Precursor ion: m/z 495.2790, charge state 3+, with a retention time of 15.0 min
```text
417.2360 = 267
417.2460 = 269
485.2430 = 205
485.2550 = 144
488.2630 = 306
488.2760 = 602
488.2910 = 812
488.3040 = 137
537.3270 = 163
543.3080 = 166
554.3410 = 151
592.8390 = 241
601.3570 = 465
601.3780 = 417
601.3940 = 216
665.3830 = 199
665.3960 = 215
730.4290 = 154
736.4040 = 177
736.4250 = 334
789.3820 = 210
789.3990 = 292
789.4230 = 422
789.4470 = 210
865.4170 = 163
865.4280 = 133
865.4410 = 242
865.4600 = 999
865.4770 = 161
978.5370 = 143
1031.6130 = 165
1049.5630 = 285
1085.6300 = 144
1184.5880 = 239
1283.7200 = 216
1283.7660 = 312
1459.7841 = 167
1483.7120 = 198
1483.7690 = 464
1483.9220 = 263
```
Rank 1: EAVVRQAELAIER, probability 99%
Molecular formula: C63H110N20O21
Calculated mass: 1482.8154 Da
Mass error: -0.2 ppm
Matched intensity: 41%
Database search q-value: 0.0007
Organism: Homo sapiens
Neutral mass: 1482.815 Da
Explained peaks: 417.2460 [y(3)]; 488.2760 [y(4)]; 601.3570 [y(5)]; 730.4290 [y(6)]; 1085.6300 [y(9)]; 543.3080 [y(9)^2]; 592.8390 [y(10)^2]; 1283.7660 [y(11)]; 537.3270 [b(5)-H2O]; 665.3830 [b(6)-H2O]; 736.4040 [b(7)-H2O]; 865.4600 [b(8)-H2O]; 978.5370 [b(9)-H2O]; 1049.5630 [b(10)-H2O]; 485.2430 [RQAE internal]

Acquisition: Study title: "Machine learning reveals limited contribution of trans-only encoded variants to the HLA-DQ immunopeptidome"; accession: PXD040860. The biological material was derived from Homo sapiens. These are peptides measured without any protease digest. The instrument was TripleTOF 5600.